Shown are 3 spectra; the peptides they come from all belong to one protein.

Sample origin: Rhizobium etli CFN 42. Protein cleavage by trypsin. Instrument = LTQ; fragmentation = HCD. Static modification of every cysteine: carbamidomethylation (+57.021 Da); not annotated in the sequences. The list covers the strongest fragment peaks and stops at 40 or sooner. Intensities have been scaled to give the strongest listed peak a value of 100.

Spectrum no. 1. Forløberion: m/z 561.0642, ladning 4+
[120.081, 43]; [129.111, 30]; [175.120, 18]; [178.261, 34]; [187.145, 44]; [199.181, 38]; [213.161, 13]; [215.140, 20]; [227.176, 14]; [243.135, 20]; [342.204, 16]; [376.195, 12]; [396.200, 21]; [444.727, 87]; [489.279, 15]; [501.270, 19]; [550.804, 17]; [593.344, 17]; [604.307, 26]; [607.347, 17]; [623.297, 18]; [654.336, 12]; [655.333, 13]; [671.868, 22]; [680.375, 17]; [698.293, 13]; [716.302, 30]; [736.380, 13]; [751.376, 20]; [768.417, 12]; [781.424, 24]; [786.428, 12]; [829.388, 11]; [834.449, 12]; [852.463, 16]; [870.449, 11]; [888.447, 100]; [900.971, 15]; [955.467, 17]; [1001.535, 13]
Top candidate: LITIEDTLELVIPHENHVR
Confidence: high
Labelled peaks:
y1 175.12
y5 654.34
y6^2 396.20
y7 888.45
y7^2 444.73
y8 1001.54
y8^2 501.27
y9^2 550.80
y10^2 607.35
y11^2 671.87
y15^2 900.97
b2 227.18
b7 786.43
b7-H2O 768.42
a2 199.18
int(IT-CO) 187.15
int(LV) 213.16
int(IT) 215.14
int(IE) 243.14
int(ELV) 342.20

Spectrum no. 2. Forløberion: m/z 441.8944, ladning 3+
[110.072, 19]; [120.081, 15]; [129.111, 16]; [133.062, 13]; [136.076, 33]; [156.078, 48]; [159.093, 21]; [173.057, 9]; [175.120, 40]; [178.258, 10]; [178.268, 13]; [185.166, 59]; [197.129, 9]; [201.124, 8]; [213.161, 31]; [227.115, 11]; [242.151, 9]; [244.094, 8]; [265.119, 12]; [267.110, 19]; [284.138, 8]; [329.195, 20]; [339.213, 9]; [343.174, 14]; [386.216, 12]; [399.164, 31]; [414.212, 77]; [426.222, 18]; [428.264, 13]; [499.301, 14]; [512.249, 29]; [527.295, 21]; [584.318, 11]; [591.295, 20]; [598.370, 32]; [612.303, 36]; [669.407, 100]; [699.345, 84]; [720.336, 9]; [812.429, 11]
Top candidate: RGEAIGDLLDQH
Confidence: high
Labelled peaks:
y1 156.08
y2 284.14
y3 399.16
y4 512.25
b3 343.17
b4 414.21
b5 527.30
b6 584.32
b7 699.35
b8 812.43
y2-NH3 267.11
a4 386.22
a5 499.30
int(AIG) 242.15
imm H 110.07
Likely co-fragmented peptide: VLAGLVPGR (2+, m/z 441.28): y1 175.12, b2 213.16, y3 329.20, y4 428.26, y6 598.37, y7 669.41

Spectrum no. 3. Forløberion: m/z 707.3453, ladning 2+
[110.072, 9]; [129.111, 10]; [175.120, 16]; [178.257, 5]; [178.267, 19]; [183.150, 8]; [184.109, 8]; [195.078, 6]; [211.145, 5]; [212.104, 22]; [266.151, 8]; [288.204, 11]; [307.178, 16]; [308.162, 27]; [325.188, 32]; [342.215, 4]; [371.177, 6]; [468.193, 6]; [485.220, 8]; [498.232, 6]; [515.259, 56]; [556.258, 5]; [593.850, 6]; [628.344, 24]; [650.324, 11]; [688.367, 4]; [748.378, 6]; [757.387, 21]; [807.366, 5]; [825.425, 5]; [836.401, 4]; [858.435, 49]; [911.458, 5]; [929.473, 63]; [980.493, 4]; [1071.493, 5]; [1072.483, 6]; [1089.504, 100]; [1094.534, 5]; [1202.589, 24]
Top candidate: NPLCATELPGGER
Confidence: high
Labelled peaks:
y1 175.12
y5 515.26
y6 628.34
y7 757.39
y8 858.44
y9 929.47
y10 1089.50
y11 1202.59
y12^2 650.32
b2 212.10
b3 325.19
b4 485.22
b5 556.26
y5-NH3 498.23
y9-H2O 911.46
y10-H2O 1071.49
y10-NH3 1072.48
b2-NH3 195.08
b3-H2O 307.18
b3-NH3 308.16
b4-NH3 468.19
a2 184.11
int(PL-CO) 183.15
int(PL) 211.15
int(PLC) 371.18

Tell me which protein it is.
Type IV secretion system protein (virB11a, Q2K2E2).

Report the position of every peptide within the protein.
NPLCATELPGGER (73-85), LITIEDTLELVIPHENHVR (192-210), RGEAIGDLLDQH (333-344).

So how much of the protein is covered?
They cover 44 of 344 residues (13%).